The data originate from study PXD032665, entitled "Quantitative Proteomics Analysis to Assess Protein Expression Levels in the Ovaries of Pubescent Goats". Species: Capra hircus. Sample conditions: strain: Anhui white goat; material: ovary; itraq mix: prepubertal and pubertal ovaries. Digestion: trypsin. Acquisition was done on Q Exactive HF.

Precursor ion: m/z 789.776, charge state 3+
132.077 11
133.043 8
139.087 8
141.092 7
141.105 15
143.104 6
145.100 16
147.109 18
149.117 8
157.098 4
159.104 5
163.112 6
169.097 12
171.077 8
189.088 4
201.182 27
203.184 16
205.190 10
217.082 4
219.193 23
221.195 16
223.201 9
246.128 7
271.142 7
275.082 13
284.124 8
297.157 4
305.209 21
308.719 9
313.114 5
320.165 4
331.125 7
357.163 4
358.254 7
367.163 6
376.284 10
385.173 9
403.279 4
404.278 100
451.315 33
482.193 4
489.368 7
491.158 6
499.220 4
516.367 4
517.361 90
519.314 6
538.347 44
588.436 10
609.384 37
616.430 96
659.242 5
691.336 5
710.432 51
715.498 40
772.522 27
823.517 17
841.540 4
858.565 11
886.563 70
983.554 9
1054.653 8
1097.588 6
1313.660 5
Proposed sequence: [iTRAQ8plex]-VIVVGNPAN[Deamidated]TNC[Carbamidomethyl]LTASK[iTRAQ8plex]
Chance of being right: 85%
Next best: [iTRAQ8plex]-VIVVGNPANTNC[Carbamidomethyl]LTASK[iTRAQ8plex] isolated at M+1 5%; [iTRAQ8plex]-VIVVGNPANTN[Deamidated]C[Carbamidomethyl]LTASK[iTRAQ8plex] 5%
Modifications: an iTRAQ 8-plex tag on the N-terminus, deamidation on N9, carbamidomethylation on C12 and an iTRAQ 8-plex tag on K17; Formula: C88[13C]14H175N27[15N]2O32S; Explained intensity: 72%; Bond coverage: 14 of 16; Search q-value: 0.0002; Neutral mass: 2366.306 Da; Residues whose order the peaks leave open: P7-A8, N9-T10
Ion assignments (top candidate):
451.315 y1
538.347 y2
609.384 y3
710.432 y4
823.517 y5
983.554 y6
1097.588 y7
1313.660 y9
404.278 b1
517.361 b2
616.430 b3
715.498 b4
772.522 b5
886.563 b6
1054.653 b8
376.284 a1
489.368 a2
588.436 a3
858.565 a6
157.098 VG internal
169.097 PA internal
189.088 N[Deamidated]T-CO internal
217.082 N[Deamidated]T internal
275.082 NC[Carbamidomethyl] internal
284.124 PAN[Deamidated] internal
313.114 N[Deamidated]TN-H2O internal
331.125 N[Deamidated]TN internal
659.242 PAN[Deamidated]TNC[Carbamidomethyl] internal
133.043 immonium C(cam)
305.209 tag ion